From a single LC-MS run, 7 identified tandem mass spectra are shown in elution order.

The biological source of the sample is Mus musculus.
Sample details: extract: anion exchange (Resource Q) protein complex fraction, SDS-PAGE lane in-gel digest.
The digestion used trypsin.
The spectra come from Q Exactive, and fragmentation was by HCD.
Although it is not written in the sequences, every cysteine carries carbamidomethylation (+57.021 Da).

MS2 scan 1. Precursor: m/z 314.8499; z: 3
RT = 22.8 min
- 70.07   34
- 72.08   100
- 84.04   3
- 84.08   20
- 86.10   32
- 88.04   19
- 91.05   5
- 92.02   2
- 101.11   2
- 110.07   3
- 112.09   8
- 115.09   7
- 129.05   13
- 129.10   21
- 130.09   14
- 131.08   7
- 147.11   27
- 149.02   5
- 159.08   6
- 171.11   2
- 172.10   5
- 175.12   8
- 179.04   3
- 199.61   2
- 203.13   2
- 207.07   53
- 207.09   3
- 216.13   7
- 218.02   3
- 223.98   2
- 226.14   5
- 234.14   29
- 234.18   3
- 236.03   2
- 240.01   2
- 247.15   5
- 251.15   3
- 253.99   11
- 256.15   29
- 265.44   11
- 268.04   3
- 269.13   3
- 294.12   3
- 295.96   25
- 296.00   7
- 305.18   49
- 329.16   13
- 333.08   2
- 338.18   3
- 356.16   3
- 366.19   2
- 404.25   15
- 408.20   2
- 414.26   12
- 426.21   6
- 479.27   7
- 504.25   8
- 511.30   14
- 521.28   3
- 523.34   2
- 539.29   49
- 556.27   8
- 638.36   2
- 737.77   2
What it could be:
* DGRPLVASK [almost certain]
Backbone bonds with an ion: 7 of 8; Residues whose order the peaks leave open: G2-R3
Explained peaks: 72.08 immonium V, 305.18 y3, 539.29 b5, 70.07 immonium P, 86.10 immonium L/I, 234.14 y2, 147.11 y1, 129.10 y1-H2O, 84.08 immonium K-NH3, 88.04 a1, 404.25 y4, 130.09 y1-NH3, 511.30 a5, 329.16 b3, 414.26 y8++, 112.09 immonium R-NH3, 216.13 y2-H2O, 131.08 AS-CO internal, 159.08 AS internal, 426.21 b4, 521.28 b5-H2O, 171.11 VA internal, 101.11 immonium K, 638.36 b6, 408.20 b4-H2O

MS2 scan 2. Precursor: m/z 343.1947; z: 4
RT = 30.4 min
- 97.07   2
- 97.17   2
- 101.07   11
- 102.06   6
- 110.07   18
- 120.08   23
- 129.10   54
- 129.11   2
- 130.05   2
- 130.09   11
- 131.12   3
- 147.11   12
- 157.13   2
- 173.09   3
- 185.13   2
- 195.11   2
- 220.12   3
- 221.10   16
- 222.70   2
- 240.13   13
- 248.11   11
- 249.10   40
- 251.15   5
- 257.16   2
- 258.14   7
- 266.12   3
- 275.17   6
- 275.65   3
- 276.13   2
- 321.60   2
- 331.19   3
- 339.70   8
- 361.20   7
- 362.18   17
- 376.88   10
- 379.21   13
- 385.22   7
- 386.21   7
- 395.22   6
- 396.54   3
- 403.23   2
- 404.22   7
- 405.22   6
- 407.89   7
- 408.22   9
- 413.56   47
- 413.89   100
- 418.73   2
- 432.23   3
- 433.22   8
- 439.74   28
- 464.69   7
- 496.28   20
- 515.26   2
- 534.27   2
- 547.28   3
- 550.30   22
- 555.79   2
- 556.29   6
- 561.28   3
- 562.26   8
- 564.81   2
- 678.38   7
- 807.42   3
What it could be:
* LQHLAEKFQQK [almost certain]
Backbone bonds with an ion: 9 of 10; Residues whose order the peaks leave open: L1-Q2
Explained peaks: 129.10 y1-H2O, 439.74 y7++, 120.08 immonium F, 550.30 y4, 496.28 y8++, 110.07 immonium H, 362.18 b3-NH3, 379.21 b3, 147.11 y1, 130.09 y1-NH3, 101.07 immonium Q, 376.88 y9+++, 339.70 y5++, 385.22 y3-H2O, 404.22 y6++, 361.20 b3-H2O, 258.14 y2-NH3, 678.38 y5, 386.21 y3-NH3, 395.22 y6-H2O++, 275.17 y2, 102.06 immonium E, 275.65 y4++, 331.19 y8+++, 807.42 y6, 403.23 y3, 564.81 y9++, 257.16 y2-H2O

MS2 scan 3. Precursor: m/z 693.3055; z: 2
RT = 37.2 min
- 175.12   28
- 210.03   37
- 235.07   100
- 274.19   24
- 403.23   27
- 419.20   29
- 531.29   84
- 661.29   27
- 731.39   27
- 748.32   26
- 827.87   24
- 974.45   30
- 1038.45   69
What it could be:
* SM[Oxidation]IALM[Oxidation]DTDGSGR [highly likely]
Backbone bonds with an ion: 4 of 12; Residues whose order the peaks leave open: S1-M2, L5-G12
Explained peaks: 235.07 b2, 1038.45 y10, 974.45 y10-CH4SO, 419.20 b4, 175.12 y1

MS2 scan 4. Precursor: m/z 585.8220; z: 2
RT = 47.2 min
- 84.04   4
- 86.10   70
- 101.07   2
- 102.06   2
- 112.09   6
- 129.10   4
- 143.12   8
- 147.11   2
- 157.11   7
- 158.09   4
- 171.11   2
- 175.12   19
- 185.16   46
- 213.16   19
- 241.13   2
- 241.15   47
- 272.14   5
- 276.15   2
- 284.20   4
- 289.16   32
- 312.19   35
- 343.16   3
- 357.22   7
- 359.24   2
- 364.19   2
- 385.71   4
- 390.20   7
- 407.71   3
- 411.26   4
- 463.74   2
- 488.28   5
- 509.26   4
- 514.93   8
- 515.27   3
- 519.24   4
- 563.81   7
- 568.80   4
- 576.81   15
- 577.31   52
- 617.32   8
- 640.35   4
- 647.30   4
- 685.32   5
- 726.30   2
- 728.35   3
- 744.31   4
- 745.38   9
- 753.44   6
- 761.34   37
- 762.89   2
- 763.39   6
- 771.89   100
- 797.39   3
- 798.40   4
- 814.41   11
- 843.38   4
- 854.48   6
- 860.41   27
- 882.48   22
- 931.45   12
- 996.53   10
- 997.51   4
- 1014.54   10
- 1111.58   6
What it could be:
* RTVPWLENR [almost certain]
Backbone bonds with an ion: 6 of 8; Residues whose order the peaks leave open: T2-V3, P4-W5
Explained peaks: 86.10 immonium L/I, 577.31 p-NH3++, 289.16 y2, 882.48 b7, 175.12 y1, 576.81 p-H2O++, 814.41 y6, 1014.54 y8, 996.53 b8, 357.22 b3, 157.11 y1-H2O, 112.09 immonium R-NH3, 854.48 a7, 753.44 b6, 272.14 y2-NH3, 640.35 b5, 997.51 y8-NH3, 84.04 immonium E-H2O, 158.09 y1-NH3, 407.71 y6++, 797.39 y6-NH3, 241.13 b2-NH3, 102.06 immonium E
Likely interfering peptide: LVPSRDQTLQEELAR/3 at m/z 585.65, with 213.16 b2, 359.24 y3, 488.28 y4, 617.32 y5, 745.38 y6

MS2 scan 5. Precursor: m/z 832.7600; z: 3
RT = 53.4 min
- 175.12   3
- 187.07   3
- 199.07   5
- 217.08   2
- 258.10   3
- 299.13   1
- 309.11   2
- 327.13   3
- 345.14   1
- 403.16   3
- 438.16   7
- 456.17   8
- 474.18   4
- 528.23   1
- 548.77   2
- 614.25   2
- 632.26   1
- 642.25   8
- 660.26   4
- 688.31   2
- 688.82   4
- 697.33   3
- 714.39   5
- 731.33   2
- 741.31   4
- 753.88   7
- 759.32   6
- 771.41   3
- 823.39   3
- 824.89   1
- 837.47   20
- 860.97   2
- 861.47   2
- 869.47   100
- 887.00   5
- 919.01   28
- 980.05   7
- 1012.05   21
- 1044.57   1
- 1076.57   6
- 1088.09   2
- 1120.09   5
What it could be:
* EGASEWVPVNPRPVM[Oxidation]VTQQTVR [highly likely]
Backbone bonds with an ion: 9 of 21; Residues whose order the peaks leave open: E1-G2, P8-V9, P11-V21
Explained peaks: 869.47 y15++, 919.01 y16++, 1012.05 y17++, 837.47 y15-CH4SO++, 642.25 b6-H2O, 456.17 b5-H2O, 980.05 y17-CH4SO++, 1076.57 y18++, 759.32 b7, 1120.09 y19++, 887.00 y16-CH4SO++, 714.39 y12++, 660.26 b6, 741.31 b7-H2O, 474.18 b5, 175.12 y1, 327.13 b4-H2O, 771.41 y13++, 258.10 b3, 187.07 b2, 731.33 a7, 861.47 y15-NH3++ M+1, 1088.09 y19-CH4SO++, 860.97 y15-NH3++, 345.14 b4, 632.26 a6, 1044.57 y18-CH4SO++, 824.89 b15-NH3++

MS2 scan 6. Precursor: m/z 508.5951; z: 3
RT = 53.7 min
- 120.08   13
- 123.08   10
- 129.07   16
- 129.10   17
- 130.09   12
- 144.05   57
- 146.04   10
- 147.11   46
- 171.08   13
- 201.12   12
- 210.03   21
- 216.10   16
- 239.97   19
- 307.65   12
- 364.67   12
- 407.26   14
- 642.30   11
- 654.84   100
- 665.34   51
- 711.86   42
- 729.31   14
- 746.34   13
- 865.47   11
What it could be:
* TNSRAESLEEFIK [almost certain]
Backbone bonds with an ion: 7 of 12; Residues whose order the peaks leave open: S3-E6, F11-I12
Explained peaks: 654.84 y11++, 665.34 y5, 147.11 y1, 711.86 y12++, 129.10 y1-H2O, 216.10 b2, 407.26 y3, 729.31 b7-NH3, 120.08 immonium F, 746.34 b7, 201.12 SL internal, 364.67 b7-H2O++, 130.09 y1-NH3, 642.30 b6-NH3, 865.47 y7

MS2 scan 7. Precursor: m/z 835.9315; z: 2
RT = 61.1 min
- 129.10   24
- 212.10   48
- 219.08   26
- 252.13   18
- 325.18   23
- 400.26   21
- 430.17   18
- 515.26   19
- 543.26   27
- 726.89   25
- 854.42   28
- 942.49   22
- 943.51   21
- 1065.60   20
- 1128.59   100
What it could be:
* M[Oxidation]APNIPLEM[Oxidation]ELPGVK [highly likely]
Backbone bonds with an ion: 4 of 14; Residues whose order the peaks leave open: M1-A2, P3-N4, P6-L11, P12-K15
Explained peaks: 1128.59 y10, 212.10 PN internal, 543.26 b5, 219.08 b2, 726.89 y13++, 129.10 y1-H2O, 325.18 PNI internal, 400.26 y4, 430.17 b4, 252.13 b3-CH4SO